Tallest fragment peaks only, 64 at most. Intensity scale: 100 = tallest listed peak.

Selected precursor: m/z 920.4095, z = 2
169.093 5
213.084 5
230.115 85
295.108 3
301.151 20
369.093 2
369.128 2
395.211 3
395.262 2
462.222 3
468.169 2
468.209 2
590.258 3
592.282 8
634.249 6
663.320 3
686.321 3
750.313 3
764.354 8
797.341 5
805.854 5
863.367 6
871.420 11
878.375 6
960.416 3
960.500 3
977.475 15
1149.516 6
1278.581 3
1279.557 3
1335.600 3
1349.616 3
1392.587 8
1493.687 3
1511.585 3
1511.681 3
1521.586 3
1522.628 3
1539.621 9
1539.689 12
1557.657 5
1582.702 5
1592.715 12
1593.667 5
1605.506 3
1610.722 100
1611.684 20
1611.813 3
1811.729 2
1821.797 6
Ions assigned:
  230.115 y2
  301.151 y3
  863.367 y9
  592.282 b5
  663.320 b6
  764.354 b7
  977.475 b9
  1149.516 b11
  1278.581 b12
  1335.600 b13
  1392.587 b14
  1539.689 b15
  1610.722 b16
  805.854 b16^2+
  213.084 y2-NH3
  1522.628 b15-NH3
  1592.715 b16-H2O
  1593.667 b16-NH3
  797.341 b16-NH3^2+
  1511.681 a15
Proposed peptide: KYGQDATNVGDEGGFAPN (0.99)
Chemical formula: C78H114N22O30
Theoretical neutral mass: 1838.8071 Da
Bonds covered: 10 of 17
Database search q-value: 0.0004
Specificity: one end was not made by the enzyme
Residues whose order the peaks leave open: K1-D5, N8-V9, G10-D11, P17-N18

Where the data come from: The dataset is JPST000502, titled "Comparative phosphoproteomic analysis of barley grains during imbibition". The sample: organism: Hordeum vulgare; strain: Golden Promise; material: embryo; extract: phosphopeptide enrichment (HAMMOC, titania). The sample was digested using trypsin. MS instrument: TripleTOF 5600.